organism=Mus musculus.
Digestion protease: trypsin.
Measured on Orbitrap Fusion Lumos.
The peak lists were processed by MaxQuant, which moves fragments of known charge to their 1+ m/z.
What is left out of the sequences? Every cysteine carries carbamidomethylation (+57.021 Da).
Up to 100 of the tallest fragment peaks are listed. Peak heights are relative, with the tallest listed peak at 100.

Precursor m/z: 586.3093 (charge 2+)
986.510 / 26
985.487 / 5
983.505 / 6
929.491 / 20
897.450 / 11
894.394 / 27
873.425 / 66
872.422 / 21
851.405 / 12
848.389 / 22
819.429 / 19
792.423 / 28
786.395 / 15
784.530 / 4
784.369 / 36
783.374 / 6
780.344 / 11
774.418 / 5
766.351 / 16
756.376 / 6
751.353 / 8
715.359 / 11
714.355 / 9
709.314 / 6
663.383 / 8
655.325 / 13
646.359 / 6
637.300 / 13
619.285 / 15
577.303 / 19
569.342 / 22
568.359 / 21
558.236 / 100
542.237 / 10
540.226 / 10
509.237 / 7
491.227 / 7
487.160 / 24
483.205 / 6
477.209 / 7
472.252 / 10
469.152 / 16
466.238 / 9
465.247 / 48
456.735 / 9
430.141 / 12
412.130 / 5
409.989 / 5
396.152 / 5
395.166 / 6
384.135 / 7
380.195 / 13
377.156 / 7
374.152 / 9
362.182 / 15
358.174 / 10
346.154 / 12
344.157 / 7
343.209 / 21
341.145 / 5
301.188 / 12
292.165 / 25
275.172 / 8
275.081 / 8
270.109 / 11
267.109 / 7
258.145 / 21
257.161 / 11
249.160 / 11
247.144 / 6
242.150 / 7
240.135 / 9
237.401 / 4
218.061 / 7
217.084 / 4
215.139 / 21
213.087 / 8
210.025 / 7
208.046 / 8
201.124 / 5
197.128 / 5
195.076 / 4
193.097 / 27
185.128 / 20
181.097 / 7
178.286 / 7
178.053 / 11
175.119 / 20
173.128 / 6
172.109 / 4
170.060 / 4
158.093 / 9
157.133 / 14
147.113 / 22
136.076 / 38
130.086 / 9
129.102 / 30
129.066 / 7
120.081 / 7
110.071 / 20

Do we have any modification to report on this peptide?
Modifications to report: none.

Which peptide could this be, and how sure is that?
EIHEQFLQK
Confidence in the match: 99%

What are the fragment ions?
Imm-H	110.071
Imm-F	120.081
y1-18	129.102
y1-17	130.086
y1	147.113
a2	215.139
y2-18	257.161
y2-17	258.145
y2	275.172
b3-18	362.182
int. HEQ-18	377.156
b3	380.195
int. HEQ	395.166
y7-17(2+)	456.735
y7(2+)	465.247
b4-18	491.227
b4	509.237
int. HEQF	542.237
prec-18(2+)	577.303
b5-18	619.285
b5	637.300
y5-17	646.359
y5	663.383
b6-18	766.351
y6-18	774.418
b6	784.369
y6	792.423
b7	897.450
y7	929.491

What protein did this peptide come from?
RIKEN cDNA 1700013H16 gene (1700013H16Rik, Q9DAC5), residues 243 to 251.

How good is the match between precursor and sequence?
The deviation from the calculated m/z of 586.3089 is +0.6 ppm.